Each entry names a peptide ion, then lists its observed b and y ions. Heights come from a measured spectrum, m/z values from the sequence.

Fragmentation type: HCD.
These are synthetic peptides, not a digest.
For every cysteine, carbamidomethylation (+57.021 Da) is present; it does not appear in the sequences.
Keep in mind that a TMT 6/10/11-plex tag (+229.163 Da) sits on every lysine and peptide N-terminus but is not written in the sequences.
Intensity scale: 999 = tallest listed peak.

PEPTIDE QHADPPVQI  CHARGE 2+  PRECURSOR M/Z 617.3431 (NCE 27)
681.352 999 b(4)
551.796 529 b(8)²⁺
553.334 529 y(5)
487.766 290 b(7)²⁺
389.706 250 b(5)²⁺
974.526 230 b(7)
260.160 200 y(2)
438.232 80 b(6)²⁺
778.405 80 b(5)
341.180 60 b(4)²⁺
566.325 60 b(3)
456.282 50 y(4)
495.288 40 b(2)
438.732 30 y(8)²⁺
358.229 20 b(1)
668.361 20 y(6)

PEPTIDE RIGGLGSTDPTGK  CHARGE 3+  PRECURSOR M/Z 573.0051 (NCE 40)
543.809 999 b(9)²⁺
631.398 959 y(4)
534.345 649 y(3)
433.297 629 y(2)
1086.610 370 b(9)
316.202 170 y(4)²⁺
376.276 130 y(1)
435.772 110 b(7)²⁺
486.295 90 b(8)²⁺
613.398 80 b(4)
746.425 80 y(5)
392.256 70 b(6)²⁺
307.203 60 b(4)²⁺
386.271 60 b(1)
783.504 50 b(6)
870.536 40 b(7)
971.584 40 b(8)
193.639 30 b(1)²⁺
726.482 30 b(5)
363.745 20 b(5)²⁺
592.335 20 b(10)²⁺
267.676 10 y(3)²⁺
671.370 10 b(12)²⁺

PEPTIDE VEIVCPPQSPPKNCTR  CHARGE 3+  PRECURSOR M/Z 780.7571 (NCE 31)
830.464 999 b(5)
755.904 649 y(11)²⁺
670.434 536 b(4)
1101.604 443 y(7)
551.305 422 y(7)²⁺
458.281 309 b(2)
571.365 309 b(3)
175.119 288 y(1)
329.239 258 b(1)
835.919 237 y(12)²⁺
1083.576 237 b(15)²⁺
1188.636 216 y(8)
1006.516 196 y(15)²⁺
594.821 175 y(8)²⁺
1413.747 155 y(10)
885.453 134 y(13)²⁺
707.377 124 y(10)²⁺
1004.551 113 y(6)
1510.800 103 y(11)
1239.661 93 b(9)
941.995 82 y(14)²⁺
550.240 51 y(4)

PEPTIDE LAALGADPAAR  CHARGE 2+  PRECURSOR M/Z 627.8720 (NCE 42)
414.246 999 y(4)
175.119 200 y(1)
485.328 180 b(3)
343.254 160 b(1)
414.291 110 b(2)
841.498 110 b(7)
598.413 60 b(4)
655.434 60 b(5)
726.471 30 b(6)
246.156 20 y(2)
912.490 20 y(10)
317.193 10 y(3)

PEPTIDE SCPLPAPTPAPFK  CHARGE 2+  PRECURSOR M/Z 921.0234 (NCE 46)
477.233 999 b(2)
620.397 809 y(3)
317.202 519 b(1)
376.276 480 y(1)
687.370 350 b(4)
574.286 230 b(3)
788.487 200 y(5)
523.344 170 y(2)
691.434 110 y(4)
855.460 70 b(6)
784.422 30 b(5)
889.534 20 y(6)
986.587 20 y(7)

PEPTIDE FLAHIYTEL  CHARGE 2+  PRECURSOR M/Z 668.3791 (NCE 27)
602.832 999 b(8)²⁺
406.255 709 b(5)²⁺
487.787 689 b(6)²⁺
349.713 529 b(4)²⁺
538.311 519 b(7)²⁺
698.419 410 b(4)
811.503 370 b(5)
525.255 150 y(4)
974.566 140 b(6)
561.360 130 b(3)
362.192 120 y(3)
261.145 60 y(2)
638.340 40 y(5)
490.323 30 b(2)
775.398 20 y(6)
1075.614 20 b(7)
377.239 10 b(1)

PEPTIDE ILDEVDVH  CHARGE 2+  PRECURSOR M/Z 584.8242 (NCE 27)
156.077 999 y(1)
255.145 519 y(2)
914.503 260 b(6)
571.365 100 b(3)
1013.572 90 b(7)
700.408 80 b(4)
370.172 50 y(3)
343.254 40 b(1)
598.283 40 y(5)
799.476 30 b(5)
456.338 20 b(2)
469.241 20 y(4)

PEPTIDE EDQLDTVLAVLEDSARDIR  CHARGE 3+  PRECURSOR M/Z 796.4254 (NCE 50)
288.203 999 y(2)
474.240 689 b(2)
175.119 609 y(1)
602.298 609 b(3)
830.409 589 b(5)
931.457 240 b(6)
359.213 200 b(1)
715.382 190 b(4)
1030.525 100 b(7)
403.230 70 y(3)
717.400 60 y(6)
832.427 40 y(7)
1143.609 30 b(8)